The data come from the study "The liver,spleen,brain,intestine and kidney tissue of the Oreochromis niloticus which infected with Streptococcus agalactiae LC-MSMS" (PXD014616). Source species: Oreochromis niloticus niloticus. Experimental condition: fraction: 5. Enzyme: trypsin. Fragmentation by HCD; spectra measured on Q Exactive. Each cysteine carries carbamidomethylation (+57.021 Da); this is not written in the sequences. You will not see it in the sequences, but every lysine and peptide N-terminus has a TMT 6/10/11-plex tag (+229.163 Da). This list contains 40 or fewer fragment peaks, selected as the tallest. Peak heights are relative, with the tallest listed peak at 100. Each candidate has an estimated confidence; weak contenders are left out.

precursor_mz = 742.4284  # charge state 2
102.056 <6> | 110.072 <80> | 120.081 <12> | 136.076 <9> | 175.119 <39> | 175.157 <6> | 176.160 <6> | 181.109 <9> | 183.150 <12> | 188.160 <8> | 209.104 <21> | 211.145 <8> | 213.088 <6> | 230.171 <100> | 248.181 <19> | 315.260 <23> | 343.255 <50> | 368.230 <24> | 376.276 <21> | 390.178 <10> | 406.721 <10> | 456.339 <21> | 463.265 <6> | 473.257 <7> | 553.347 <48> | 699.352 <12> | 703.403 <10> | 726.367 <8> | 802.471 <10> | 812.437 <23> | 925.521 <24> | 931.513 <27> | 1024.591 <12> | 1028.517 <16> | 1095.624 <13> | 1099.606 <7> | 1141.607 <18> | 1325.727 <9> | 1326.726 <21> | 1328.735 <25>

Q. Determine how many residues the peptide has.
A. Residue count: 11.

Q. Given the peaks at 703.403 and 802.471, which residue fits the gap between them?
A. Measured gap 99.068 versus residue mass 99.068: a match to valine (V).

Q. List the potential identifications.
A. LISCVEPAPLR
Estimated confidence: very strong, 99%

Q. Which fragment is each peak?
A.
  230.17 intact tag
  343.26 b1
  553.35 y5
  175.12 y1
  931.51 b6
  368.23 y3-NH3
  315.26 a1
  456.34 b2
  1141.61 y10
  1028.52 y9
  802.47 b5
  703.40 b4
  1099.61 b8
  102.06 immonium E